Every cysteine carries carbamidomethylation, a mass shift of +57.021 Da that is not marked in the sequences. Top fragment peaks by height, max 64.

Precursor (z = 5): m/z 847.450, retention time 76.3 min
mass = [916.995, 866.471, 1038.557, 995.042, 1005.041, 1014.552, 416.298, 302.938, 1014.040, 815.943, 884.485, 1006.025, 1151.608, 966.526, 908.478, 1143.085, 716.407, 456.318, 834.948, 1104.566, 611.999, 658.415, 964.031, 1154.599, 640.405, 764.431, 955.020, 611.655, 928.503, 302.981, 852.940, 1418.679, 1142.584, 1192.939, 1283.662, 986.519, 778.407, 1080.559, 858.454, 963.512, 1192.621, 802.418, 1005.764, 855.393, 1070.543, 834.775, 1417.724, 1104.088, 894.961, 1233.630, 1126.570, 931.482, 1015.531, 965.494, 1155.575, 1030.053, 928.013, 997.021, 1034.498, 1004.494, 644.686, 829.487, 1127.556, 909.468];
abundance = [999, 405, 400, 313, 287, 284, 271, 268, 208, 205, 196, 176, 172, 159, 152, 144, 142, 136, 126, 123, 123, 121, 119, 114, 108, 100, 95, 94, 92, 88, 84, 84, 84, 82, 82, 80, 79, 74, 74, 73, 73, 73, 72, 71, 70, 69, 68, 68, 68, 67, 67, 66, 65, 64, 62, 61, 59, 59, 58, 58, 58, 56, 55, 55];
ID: TLKLTTPTYGDLNHLVSATMSGVTTSLRFP[Oxidation]GQLNADLRK (0.98)
PTMs: oxidation on P30 | Molecular formula: C185H306N52O59S | Explained intensity: 70% | Backbone bonds with an ion: 19 of 38 | Species: Homo sapiens | Observed mass: 4232.214 Da | Residues the ladder does not order: T1-L4, P7-T8, Y9-H14, S26-P30, G31-Q32, N34-D36, L37-K39
Fragment matches: y3 (416.298) | b4 (456.318) | b6-H2O (640.405) | y17 3+ (644.686) | b6 (658.415) | y6 (716.407) | b14 2+ (778.407) | y14 2+ (815.943) | y7 (829.487) | b24 3+ (834.775) | b15 2+ (834.948) | y15 2+ (866.471) | b16 2+ (884.485) | y16-NH3 2+ (908.478) | y16 2+ (916.995) | b17 2+ (928.013) | b18-NH3 2+ (955.020) | b18 2+ (963.512) | y17 2+ (966.526) | y18-NH3 2+ (986.519) | y18 2+ (995.042) | b19-H2O 2+ (1005.041) | b19 2+ (1014.040) | y9 (1014.552) | y19-NH3 2+ (1030.053) | y19 2+ (1038.557) | b20-H2O 2+ (1070.543) | y20 2+ (1104.088) | y31 3+ (1126.570) | b22-H2O 2+ (1142.584) | b22-NH3 2+ (1143.085) | b22 2+ (1151.608) | y21 2+ (1154.599) | y33 3+ (1192.621) | y23 2+ (1233.630)

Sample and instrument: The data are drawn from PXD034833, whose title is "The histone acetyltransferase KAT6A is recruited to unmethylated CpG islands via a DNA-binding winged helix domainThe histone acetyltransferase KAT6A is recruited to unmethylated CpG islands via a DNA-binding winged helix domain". Sample organism: Homo sapiens. Recorded for this sample: strain: HEK293; material: cells; extract: FLAG immunoprecipitation. Protease for the digest: trypsin. Fragmentation by HCD; spectra measured on Q Exactive HF.